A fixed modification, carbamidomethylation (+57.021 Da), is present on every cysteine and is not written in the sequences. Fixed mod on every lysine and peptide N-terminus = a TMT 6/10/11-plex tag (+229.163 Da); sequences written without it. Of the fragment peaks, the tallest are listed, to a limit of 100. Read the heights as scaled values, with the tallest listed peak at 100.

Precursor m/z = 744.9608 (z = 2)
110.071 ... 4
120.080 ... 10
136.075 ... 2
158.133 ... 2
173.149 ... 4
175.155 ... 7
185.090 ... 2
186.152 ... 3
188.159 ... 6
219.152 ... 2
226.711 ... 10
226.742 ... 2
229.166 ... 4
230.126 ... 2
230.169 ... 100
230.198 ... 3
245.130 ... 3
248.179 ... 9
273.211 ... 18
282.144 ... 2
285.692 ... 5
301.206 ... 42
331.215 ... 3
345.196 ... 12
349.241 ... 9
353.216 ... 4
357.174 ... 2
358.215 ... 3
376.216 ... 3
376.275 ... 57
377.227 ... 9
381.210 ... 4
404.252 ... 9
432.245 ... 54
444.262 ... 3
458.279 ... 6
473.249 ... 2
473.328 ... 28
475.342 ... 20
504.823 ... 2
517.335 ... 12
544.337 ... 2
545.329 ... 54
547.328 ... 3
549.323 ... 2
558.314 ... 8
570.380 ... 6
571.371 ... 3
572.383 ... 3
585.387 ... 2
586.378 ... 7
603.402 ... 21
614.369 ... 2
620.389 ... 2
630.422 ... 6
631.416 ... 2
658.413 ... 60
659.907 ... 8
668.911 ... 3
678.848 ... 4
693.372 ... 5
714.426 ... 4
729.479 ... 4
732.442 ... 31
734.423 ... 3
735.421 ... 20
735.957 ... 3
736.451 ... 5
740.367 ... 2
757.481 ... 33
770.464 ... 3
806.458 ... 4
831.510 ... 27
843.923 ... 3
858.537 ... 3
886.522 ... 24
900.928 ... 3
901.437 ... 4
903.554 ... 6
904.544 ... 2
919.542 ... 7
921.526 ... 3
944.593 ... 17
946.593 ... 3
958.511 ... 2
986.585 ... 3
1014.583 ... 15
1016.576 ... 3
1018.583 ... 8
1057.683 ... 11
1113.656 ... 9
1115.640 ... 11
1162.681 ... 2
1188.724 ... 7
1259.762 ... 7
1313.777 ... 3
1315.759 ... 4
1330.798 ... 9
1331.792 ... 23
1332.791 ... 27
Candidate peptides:
#1 AMLLVEQVK (near certain)
Molecular formula: C62[13C]8H123N13[15N]2O17S | Monoisotopic mass: 1487.9151 Da | Share of listed intensity explained: 64% | Bond coverage: 8 of 8 | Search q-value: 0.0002 | Precursor neutral mass: 1487.907 Da | Order not fixed by the main ion series: none
Fragment ions: 230.169 -> cleaved tag | 245.130 -> int ML | 273.211 -> a1+ | 301.206 -> b1+ | 357.174 -> int VEQ | 358.215 -> y4-NH3++ | 376.275 -> y1+ | 404.252 -> a2+ | 432.245 -> b2+ | 475.342 -> y2+ | 517.335 -> a3+ | 545.329 -> b3+ | 585.387 -> y3-H2O+ | 586.378 -> y3-NH3+ | 603.402 -> y3+ | 630.422 -> a4+ | 631.416 -> a4+ isotope | 658.413 -> b4+ | 714.426 -> y4-H2O+ | 729.479 -> a5+ | 732.442 -> y4+ | 735.957 -> precursor-H2O++ | 736.451 -> precursor-NH3++ | 757.481 -> b5+ | 831.510 -> y5+ | 858.537 -> a6+ | 886.522 -> b6+ | 944.593 -> y6+ | 986.585 -> a7+ | 1014.583 -> b7+ | 1057.683 -> y7+ | 1113.656 -> b8+ | 1188.724 -> y8+

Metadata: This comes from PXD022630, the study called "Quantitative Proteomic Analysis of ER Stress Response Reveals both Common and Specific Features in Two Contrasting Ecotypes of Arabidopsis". Taxon: Arabidopsis thaliana. The sample: material: whole seedlings. Digest: trypsin. Mass spectrometer: Q Exactive. Fragmentation method: HCD.